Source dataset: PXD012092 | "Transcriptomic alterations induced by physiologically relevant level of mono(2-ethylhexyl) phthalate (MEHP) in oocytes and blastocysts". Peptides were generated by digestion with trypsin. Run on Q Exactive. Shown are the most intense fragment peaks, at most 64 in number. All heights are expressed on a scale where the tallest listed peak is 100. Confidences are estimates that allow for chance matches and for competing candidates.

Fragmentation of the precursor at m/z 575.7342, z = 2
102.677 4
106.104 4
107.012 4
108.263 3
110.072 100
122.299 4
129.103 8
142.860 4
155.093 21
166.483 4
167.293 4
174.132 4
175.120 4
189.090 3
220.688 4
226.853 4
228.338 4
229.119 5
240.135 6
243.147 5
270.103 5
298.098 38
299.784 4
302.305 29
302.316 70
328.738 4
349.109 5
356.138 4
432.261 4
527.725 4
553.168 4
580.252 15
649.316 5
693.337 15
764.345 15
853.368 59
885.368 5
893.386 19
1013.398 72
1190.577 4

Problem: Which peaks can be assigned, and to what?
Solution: imm. H (110.072), y1 (175.120), a2 (270.103), b2 (298.098), y5 (580.252), y6 (693.337), y7 (853.368), y8 (1013.398)

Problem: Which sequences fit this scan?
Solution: HC[Carbamidomethyl]C[Carbamidomethyl]LSGC[Carbamidomethyl]TR - confident, 99%

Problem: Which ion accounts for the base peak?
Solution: m/z: 110.072 | Ion: imm. H | Description: the immonium ion of histidine

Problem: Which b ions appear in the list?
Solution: b2.